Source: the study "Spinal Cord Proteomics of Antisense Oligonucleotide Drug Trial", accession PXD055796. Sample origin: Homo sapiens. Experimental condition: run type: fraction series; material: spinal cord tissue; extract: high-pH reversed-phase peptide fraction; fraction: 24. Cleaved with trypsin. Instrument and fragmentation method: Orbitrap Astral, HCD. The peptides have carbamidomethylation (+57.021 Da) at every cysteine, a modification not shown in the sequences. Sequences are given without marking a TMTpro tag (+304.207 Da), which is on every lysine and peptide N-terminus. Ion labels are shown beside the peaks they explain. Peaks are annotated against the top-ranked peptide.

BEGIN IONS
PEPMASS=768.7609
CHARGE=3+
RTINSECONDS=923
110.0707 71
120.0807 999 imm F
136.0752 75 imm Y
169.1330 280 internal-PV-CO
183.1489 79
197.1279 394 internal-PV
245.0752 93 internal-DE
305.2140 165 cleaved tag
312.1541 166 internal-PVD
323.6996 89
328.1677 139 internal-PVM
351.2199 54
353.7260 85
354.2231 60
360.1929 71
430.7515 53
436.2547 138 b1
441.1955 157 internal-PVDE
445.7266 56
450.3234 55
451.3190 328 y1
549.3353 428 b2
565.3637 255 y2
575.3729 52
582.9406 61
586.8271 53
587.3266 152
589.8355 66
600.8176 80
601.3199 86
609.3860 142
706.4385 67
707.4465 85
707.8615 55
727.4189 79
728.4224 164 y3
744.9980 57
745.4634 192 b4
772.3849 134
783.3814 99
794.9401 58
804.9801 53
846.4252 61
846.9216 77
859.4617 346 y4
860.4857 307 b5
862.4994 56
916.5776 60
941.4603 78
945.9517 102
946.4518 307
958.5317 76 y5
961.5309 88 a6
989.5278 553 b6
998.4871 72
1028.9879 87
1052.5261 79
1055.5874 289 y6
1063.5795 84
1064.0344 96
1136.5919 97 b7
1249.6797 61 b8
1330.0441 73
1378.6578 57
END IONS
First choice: MLPVDEFLPVMYNK (99%)
PTMs: only the fixed ones
Molecular formula: C95[13C]14H172N18[15N]4O27S2
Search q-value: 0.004
Species: Homo sapiens
Residues whose order the peaks leave open: P3-V4